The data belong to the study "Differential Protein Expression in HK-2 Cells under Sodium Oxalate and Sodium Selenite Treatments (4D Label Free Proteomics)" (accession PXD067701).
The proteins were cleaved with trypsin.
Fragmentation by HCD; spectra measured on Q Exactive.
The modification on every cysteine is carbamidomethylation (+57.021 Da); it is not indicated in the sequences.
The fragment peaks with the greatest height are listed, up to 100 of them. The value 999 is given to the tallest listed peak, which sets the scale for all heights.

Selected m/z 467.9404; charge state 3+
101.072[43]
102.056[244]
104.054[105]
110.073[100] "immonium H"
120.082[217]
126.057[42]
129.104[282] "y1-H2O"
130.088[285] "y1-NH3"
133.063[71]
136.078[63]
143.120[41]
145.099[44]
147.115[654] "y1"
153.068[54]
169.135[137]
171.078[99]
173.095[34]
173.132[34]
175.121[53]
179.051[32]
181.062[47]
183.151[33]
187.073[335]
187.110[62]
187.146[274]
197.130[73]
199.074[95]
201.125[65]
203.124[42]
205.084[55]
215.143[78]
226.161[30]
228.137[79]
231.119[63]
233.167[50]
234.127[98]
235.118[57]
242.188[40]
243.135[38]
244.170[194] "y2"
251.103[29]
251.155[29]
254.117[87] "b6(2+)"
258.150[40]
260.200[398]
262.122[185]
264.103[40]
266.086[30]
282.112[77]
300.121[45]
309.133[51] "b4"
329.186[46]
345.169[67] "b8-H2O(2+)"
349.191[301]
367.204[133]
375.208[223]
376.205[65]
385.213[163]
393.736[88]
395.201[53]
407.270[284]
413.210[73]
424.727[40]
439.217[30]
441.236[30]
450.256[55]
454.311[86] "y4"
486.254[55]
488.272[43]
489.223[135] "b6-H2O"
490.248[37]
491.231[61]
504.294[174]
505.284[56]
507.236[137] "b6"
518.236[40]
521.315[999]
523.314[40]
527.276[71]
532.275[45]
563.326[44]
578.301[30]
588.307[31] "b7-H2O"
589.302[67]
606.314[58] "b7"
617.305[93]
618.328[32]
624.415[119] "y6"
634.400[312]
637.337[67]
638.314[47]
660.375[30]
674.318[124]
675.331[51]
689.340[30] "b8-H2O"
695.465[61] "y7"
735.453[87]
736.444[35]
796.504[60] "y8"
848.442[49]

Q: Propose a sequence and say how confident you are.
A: HGGGPTVTAGLPLPK (0.99)

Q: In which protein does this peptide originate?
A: C-1-tetrahydrofolate synthase, cytoplasmic (MTHFD1, P11586), residues 707 to 721.

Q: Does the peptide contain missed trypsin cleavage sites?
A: None.

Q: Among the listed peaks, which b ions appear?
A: b4, b6 and b7.